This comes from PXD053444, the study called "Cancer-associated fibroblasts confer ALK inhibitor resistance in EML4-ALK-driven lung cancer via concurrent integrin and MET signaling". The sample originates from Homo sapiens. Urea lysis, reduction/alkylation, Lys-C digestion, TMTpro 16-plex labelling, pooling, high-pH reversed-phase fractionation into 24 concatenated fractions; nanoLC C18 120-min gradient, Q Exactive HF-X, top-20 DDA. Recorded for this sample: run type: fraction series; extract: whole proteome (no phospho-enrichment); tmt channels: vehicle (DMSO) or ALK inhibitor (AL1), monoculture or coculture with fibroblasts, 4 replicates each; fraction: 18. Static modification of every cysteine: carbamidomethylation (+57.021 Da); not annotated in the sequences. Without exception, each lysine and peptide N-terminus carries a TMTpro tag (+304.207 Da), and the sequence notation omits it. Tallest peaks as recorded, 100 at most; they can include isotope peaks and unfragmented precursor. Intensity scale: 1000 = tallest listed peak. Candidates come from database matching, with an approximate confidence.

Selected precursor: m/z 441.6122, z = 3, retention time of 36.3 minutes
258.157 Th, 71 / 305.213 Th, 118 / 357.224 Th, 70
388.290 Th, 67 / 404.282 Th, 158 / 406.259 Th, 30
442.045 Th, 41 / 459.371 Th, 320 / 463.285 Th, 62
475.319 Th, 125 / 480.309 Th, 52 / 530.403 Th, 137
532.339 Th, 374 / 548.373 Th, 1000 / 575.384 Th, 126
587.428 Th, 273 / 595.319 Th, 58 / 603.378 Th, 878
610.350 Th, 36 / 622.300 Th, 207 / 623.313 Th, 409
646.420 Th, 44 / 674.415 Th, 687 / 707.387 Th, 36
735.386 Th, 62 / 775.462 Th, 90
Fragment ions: y2 +PK = 548.373, b1 +V = 404.282, b2 +A = 475.319, b3 +G = 532.339, b4 +A = 603.378, b5 +A = 674.415, b6 +T = 775.462, a4 = 575.384, a5 = 646.420, cleaved tag = 305.213
Candidates: {"VAGAATPK": 0.90}
Calculated monoisotopic mass: 1321.8215 Da; Precursor mass error: -5.1 ppm; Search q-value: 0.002; Stretches of unproven order: P7-K8